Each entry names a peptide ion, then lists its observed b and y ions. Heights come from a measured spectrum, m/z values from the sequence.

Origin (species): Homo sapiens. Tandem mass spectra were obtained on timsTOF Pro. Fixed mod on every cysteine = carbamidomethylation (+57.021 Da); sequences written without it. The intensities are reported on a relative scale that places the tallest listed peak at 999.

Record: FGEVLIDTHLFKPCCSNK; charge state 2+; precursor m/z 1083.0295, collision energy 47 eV
334.140 762 b3
433.208 158 b4
508.218 973 y4
546.292 828 b5
668.249 657 y5
765.302 999 y6
875.451 131 b8
893.397 513 y7
1012.510 302 b9
1040.465 697 y8
1125.594 631 b10

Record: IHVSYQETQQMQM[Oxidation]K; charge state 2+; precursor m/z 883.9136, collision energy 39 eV
251.150 729 b2
350.219 716 b3
422.207 419 y3
553.247 702 y4
600.314 999 b5
681.306 203 y5
728.373 661 b6
809.364 378 y6
857.415 729 b7
910.412 783 y7
958.463 580 b8
1039.455 526 y8
1086.521 310 b9
1167.513 297 y9
1345.620 351 b11
1417.609 364 y11

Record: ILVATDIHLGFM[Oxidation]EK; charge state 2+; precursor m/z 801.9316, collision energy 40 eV
227.175 534 b2
276.155 471 y2
326.244 735 b3
397.281 459 b4
423.191 239 y3
498.329 289 b5
570.259 320 y4
613.356 521 b6
627.281 999 y5
726.440 182 b7
740.365 245 y6
863.499 145 b8
877.424 352 y7
976.583 138 b9
990.508 302 y8
1033.604 258 b10
1105.535 145 y9
1206.582 766 y10
1277.620 157 y11
1327.708 201 b12
1376.688 63 y12
1489.772 63 y13

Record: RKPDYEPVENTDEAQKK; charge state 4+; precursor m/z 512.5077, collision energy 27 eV
249.145 493 b4(2+)
275.208 582 y2
285.203 379 b2
330.677 487 b5(2+)
359.690 828 y6(2+)
382.256 253 b3
395.198 708 b6(2+)
403.266 152 y3
410.214 322 y7(2+)
443.725 386 b7(2+)
467.235 405 y8(2+)
474.303 689 y4
493.259 702 b8(2+)
497.283 999 b4
531.757 329 y9(2+)
557.780 506 b9(2+)
581.291 500 y10(2+)
603.346 626 y5
614.801 455 b10(2+)
629.817 816 y11(2+)
660.346 285 b5
694.339 430 y12(2+)
718.373 702 y6
787.360 285 b13(2+)
789.389 664 b6
819.421 152 y7
886.442 164 b7
933.464 411 y8
985.510 171 b8
1062.506 266 y9
1114.553 133 b9
1161.575 70 y10